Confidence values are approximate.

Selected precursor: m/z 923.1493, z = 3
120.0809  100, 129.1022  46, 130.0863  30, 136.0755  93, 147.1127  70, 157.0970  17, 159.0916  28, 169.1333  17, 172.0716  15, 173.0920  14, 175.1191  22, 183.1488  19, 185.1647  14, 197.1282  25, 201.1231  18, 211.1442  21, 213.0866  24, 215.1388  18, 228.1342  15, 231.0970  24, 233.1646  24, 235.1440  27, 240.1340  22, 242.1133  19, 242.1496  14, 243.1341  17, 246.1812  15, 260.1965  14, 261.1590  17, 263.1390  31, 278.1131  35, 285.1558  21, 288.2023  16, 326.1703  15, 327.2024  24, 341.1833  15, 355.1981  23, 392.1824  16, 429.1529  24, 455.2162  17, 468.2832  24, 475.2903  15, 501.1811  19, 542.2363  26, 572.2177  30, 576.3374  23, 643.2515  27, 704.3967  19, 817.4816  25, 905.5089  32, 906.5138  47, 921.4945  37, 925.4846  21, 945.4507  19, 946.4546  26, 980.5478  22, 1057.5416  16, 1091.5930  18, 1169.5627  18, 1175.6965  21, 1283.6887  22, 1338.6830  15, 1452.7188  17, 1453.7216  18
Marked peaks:
| m/z | ion |
|---|---|
| 147.1127 | y(1) |
| 260.1965 | y(2) |
| 475.2903 | y(4) |
| 576.3374 | y(5) |
| 704.3967 | y(6) |
| 817.4816 | y(7) |
| 980.5478 | y(8) |
| 1338.6830 | y(11) |
| 242.1133 | b(3) |
| 355.1981 | b(4) |
| 468.2832 | b(5) |
| 1169.5627 | b(12) |
| 129.1022 | y(1)-H2O |
| 130.0863 | y(1)-NH3 |
| 1091.5930 | y(9)-NH3 |
| 327.2024 | a(4) |
| 120.0809 | imm(F) |
| 136.0755 | imm(Y) |
Assignment: SGPLISDAELDAFLTEQYLQTTNIK
Est. probability: 90%
Alternative assignments: none close
Elemental formula: C123H195N29O43
Theoretical neutral mass: 2766.3964 Da
Mass error: +10.7 ppm
Matched intensity: 37%
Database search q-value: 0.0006
Source protein: Zinc finger FYVE domain-containing protein 16 (ZFYVE16, Q7Z3T8)
Location: 524-548
Residues the ladder does not order: S1-P3, S6-A12, F13-L14, T15-Q17, T22-N23

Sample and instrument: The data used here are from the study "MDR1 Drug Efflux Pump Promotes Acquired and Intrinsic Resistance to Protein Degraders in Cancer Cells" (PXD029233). Origin (species): Homo sapiens. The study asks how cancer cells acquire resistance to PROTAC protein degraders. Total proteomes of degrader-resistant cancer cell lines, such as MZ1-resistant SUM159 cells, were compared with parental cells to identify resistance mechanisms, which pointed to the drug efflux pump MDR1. Experimental condition: strain: SUM159; material: cancer cells; resistance: MZ1-resistant; extract: total proteome. Proteins were digested with trypsin. Fragmentation = HCD.